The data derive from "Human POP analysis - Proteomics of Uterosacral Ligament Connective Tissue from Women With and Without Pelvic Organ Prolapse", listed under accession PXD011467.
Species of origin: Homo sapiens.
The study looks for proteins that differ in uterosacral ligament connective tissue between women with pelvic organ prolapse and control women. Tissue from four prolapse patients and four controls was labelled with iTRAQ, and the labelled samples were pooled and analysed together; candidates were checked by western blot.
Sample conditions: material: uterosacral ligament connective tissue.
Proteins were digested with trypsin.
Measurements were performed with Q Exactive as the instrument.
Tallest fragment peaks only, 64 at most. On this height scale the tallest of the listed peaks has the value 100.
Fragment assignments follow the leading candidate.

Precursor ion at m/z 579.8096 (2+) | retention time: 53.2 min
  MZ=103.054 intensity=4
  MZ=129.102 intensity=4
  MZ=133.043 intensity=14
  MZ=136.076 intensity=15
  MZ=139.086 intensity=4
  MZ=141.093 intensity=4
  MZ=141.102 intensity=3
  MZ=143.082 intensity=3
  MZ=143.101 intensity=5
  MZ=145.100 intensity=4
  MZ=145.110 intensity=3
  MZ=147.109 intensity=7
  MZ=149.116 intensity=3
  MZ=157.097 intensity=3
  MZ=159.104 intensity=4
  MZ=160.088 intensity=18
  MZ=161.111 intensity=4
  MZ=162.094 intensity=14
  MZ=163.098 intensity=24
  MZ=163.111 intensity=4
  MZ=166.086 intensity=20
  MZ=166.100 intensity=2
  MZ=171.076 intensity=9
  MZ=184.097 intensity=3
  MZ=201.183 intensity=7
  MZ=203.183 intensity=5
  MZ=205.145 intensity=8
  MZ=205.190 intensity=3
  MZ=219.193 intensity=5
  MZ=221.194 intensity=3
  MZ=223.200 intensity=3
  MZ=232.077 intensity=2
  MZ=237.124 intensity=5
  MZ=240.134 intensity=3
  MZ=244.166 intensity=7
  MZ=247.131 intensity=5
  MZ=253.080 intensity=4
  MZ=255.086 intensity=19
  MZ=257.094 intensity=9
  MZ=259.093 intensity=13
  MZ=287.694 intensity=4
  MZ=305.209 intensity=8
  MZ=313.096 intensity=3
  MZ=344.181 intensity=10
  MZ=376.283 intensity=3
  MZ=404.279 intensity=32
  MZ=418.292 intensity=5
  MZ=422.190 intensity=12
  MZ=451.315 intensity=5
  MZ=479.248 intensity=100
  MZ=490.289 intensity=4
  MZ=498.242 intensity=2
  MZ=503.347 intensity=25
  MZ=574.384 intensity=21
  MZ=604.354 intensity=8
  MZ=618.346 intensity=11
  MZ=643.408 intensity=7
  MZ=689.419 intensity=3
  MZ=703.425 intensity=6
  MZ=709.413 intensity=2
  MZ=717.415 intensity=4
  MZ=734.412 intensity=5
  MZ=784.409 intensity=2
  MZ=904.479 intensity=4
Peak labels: b1 404.279, b2 503.347, b3 574.384, y1 166.086, immonium C(cam) 133.043, tag ion 305.209, y2 237.124, b4 734.412, b6-H2O 904.479, a1 376.283
What it could be:
1) (itraq8)-VVAC(cam)TSAF, probability 99%
Modifications: an iTRAQ 8-plex tag on the N-terminus and carbamidomethylation on C4
Chemical formula: C44[13C]7H83N12[15N]O15S
Monoisotopic mass: 1157.6057 Da
Intensity explained: 24%
Bond coverage: 6 of 7
Protein match: Flavin reductase (NADPH) (BLVRB, P30043)
Residues: 106-113
Protein's organism: Homo sapiens
Termini: one end was not made by the enzyme
Stretches of unproven order: T5-S6